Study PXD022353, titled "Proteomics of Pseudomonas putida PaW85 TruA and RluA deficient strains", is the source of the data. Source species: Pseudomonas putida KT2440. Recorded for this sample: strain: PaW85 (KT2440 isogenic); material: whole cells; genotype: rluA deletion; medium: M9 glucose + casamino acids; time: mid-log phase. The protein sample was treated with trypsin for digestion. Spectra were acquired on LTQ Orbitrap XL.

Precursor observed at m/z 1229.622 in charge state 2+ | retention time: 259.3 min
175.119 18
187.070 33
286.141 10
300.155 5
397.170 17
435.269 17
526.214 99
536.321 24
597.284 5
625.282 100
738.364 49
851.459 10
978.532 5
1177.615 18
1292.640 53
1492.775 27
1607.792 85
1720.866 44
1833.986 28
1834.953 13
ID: (-17.03)-QDIGEVLIDSIDAQEEALTFIR - near certain
Modified residues: cyclisation to pyroglutamate on the N-terminus
Calculated monoisotopic mass: 2457.2275 Da
Explained intensity: 98%
Backbone bonds with an ion: 12 of 21
Species: Pseudomonas putida
Neutral mass: 2457.229 Da
Residues the ladder does not order: Q1-G4, S10-I11, A13-Q14, E15-L18, F20-I21
Fragment assignments: 175.12 is y1+ | 435.27 is y3+ | 536.32 is y4+ | 978.53 is y8+ | 1177.62 is y10+ | 1292.64 is y11+ | 1492.78 is y13+ | 1607.79 is y14+ | 1720.87 is y15+ | 1833.99 is y16+ | 397.17 is b4+ | 526.21 is b5+ | 625.28 is b6+ | 738.36 is b7+ | 851.46 is b8+ | 597.28 is a6+ | 187.07 is int(GE) | 286.14 is int(DIG) | 300.16 is int(IGE)